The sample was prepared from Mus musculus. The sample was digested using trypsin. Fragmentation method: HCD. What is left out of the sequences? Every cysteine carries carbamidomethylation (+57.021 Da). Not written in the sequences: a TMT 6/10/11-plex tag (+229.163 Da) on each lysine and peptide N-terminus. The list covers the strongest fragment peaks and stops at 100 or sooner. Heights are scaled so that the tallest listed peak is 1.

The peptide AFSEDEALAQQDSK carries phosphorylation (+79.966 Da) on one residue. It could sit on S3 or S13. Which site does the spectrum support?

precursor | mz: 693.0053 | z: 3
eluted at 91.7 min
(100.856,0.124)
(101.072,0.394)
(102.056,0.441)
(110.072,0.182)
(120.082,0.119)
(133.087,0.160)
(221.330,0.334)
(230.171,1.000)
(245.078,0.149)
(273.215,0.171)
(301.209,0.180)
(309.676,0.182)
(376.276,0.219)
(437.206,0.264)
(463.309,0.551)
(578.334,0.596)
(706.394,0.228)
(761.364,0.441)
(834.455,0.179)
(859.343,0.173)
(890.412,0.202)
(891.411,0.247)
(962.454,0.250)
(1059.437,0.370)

Judged by y2 at 463.309, y3 at 578.334 and b7 at 1059.437, the fit is to S3 and not to S13. Modified at S3: AFS[+79.9663]EDEALAQQDSK.

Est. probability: 0.99
Annotated peaks: 101.072 Imm-Q; 102.056 Imm-E; 120.082 Imm-F; 230.171 tag ion; 245.078 internal ED; 273.215 a1; 301.209 b1; 376.276 y1; 463.309 y2; 578.334 y3; 706.394 y4; 761.364 b5-H3PO4; 834.455 y5; 859.343 b5; 890.412 b6-H3PO4; 1059.437 b7